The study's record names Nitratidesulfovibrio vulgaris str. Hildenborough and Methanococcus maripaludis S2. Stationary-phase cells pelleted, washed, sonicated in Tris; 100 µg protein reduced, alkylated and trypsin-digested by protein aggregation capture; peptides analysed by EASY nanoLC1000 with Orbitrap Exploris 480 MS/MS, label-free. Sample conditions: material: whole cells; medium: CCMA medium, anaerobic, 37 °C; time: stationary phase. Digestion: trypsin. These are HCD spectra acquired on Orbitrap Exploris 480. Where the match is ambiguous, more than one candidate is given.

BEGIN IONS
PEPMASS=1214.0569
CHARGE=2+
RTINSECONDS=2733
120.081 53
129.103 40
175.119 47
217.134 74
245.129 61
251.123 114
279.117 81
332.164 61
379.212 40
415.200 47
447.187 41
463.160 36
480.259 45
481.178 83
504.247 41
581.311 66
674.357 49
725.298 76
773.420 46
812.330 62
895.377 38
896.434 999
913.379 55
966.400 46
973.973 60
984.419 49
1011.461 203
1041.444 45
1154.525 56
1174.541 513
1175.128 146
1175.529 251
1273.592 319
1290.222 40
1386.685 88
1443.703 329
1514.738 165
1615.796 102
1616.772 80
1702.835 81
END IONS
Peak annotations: 896.434 is y8, 1174.541 is y10, 1443.703 is y13, 1273.592 is y11, 1011.461 is y9, 1514.738 is y14, 251.123 is a2, 1615.796 is y15, 1386.685 is y12, 481.178 is b4, 279.117 is b2, 1702.835 is y16, 725.298 is b6, 217.134 is internal PF-CO, 581.311 is y5, 812.330 is b7, 245.129 is internal PF, 332.164 is internal PFS, 973.973 is y18++, 1154.525 is b11, 913.379 is b8, 120.081 is immonium F, 984.419 is b9, 175.119 is y1, 966.400 is b9-H2O, 480.259 is y4, 1041.444 is b10, 504.247 is internal PFSTA, 447.187 is internal FSDP, 379.212 is y3, 895.377 is b8-H2O, 463.160 is b4-H2O
Sequence: MFSDPFSTAGLVYDPSMTTGFR
Assignment confidence: 99%
Formula: C109H159N25O34S2
Calculated monoisotopic mass: 2426.0923 Da
Precursor error: +2.9 ppm
Matched intensity: 86%
Bonds covered: 15 of 21
Order not shown by the fragments: M1-F2, S3-D4, P5-F6, P15-M17, G20-F21